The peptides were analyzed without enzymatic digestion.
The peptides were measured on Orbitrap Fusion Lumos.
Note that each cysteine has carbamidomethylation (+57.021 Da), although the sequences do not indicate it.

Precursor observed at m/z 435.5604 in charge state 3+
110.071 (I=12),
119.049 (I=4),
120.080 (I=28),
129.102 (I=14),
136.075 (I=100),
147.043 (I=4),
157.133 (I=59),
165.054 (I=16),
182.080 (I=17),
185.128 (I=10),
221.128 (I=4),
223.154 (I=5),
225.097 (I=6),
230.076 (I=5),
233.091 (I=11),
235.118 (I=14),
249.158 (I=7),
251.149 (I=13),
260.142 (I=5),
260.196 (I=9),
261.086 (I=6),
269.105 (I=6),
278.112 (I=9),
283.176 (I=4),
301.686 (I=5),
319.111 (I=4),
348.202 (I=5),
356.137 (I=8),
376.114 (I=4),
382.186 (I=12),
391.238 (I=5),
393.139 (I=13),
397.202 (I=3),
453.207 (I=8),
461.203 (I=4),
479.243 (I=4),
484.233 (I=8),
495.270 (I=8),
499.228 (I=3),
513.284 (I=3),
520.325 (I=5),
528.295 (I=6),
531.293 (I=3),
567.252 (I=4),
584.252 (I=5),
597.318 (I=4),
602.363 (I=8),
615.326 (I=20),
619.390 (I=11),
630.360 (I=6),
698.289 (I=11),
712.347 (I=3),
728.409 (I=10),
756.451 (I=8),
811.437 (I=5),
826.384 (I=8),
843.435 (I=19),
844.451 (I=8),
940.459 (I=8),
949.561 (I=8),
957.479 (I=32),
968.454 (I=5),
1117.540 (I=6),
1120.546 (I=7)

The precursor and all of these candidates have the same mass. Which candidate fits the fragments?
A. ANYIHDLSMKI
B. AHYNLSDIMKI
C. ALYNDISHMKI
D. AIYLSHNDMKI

C, that is, ALYNDISHMKI.

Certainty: high
Annotation:
- 110.071: immonium H
- 136.075: immonium Y
- 157.133: a2+
- 185.128: b2+
- 225.097: internal SH
- 230.076: internal ND
- 260.142: internal MK
- 260.196: y2+
- 269.105: internal HM
- 278.112: internal YN
- 356.137: internal SHM
- 391.238: y3+
- 393.139: internal YND
- 397.202: internal HMK
- 453.207: internal DISH
- 479.243: y8++
- 484.233: internal SHMK
- 528.295: y4+
- 597.318: y5-H2O+
- 615.326: y5+
- 728.409: y6+
- 843.435: y7+
- 940.459: y8-NH3+
- 957.479: y8+
- 1120.546: y9+